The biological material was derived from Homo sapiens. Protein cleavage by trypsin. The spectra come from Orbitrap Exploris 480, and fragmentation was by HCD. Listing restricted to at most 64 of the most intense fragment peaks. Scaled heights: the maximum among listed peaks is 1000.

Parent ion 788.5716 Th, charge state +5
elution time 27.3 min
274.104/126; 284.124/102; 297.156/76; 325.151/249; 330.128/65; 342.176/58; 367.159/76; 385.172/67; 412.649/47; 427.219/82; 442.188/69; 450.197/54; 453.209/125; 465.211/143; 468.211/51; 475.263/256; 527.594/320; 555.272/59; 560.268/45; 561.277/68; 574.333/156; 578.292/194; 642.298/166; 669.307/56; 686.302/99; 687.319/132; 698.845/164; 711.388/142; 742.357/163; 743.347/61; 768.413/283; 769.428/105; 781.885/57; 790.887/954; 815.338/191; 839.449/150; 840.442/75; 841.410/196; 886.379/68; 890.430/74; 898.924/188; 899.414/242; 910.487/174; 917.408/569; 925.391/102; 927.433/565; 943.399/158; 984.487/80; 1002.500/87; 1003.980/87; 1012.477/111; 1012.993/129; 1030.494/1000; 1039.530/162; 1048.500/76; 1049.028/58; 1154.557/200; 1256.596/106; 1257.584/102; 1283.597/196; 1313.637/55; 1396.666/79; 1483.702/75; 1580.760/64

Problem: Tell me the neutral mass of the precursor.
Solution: Using (m/z − 1.00728) × 5, the mass is 3937.822 Da.

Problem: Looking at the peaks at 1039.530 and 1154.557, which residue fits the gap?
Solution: They sit 115.027 apart, and that matches aspartate (D) (residue mass 115.027).

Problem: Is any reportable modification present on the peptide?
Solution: Yes - cyclisation to pyroglutamate on the N-terminus.

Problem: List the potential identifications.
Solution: [Gln->pyro-Glu]-QAAAQPHTEIPEGTTAEEAGIGDTPSLEDEAAGHVTQAR (firm)

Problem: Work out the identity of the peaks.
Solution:
274.104 GDT internal
284.124 PEG internal
297.156 a4
325.151 b4
330.128 AEE internal
342.176 AAAQ internal
385.172 PEGT internal
427.219 PSLE internal
450.197 b9-H2O++
453.209 b5
465.211 PHTE internal
475.263 y4
527.594 y15+++
555.272 b11-H2O++
561.277 y16+++
574.333 y5
578.292 PHTEI internal
642.298 y12++
669.307 b7-H2O
687.319 b7
698.845 y13++
711.388 y6
742.357 y14++
768.413 y7
781.885 y15-H2O++
790.887 y15++
839.449 y8
841.410 y16++
898.924 y17++
899.414 b9-H2O
910.487 y9
917.408 b9
927.433 y18++
1002.500 a10
1003.980 y20-NH3++
1012.477 y20++
1030.494 b10
1039.530 y10
1154.557 y11
1256.596 b12
1283.597 y12
1396.666 y13
1483.702 y14
1580.760 y15

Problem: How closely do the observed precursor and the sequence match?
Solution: The mass error is +0.4 ppm, as the calculated m/z is 788.5713.

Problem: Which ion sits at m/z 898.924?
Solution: Ion: y17++. m/z: 898.924. Corresponds to the last 17 residues (DTPSLEDEAAGHVTQAR), charge 2+.

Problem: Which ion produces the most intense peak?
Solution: m/z 1030.494 is due to b10, that is, the first 10 residues (QAAAQPHTEI), charge 1+.

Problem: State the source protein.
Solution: Isoform Tau-C of Microtubule-associated protein tau (MAPT, P10636-5), residues 88 to 126.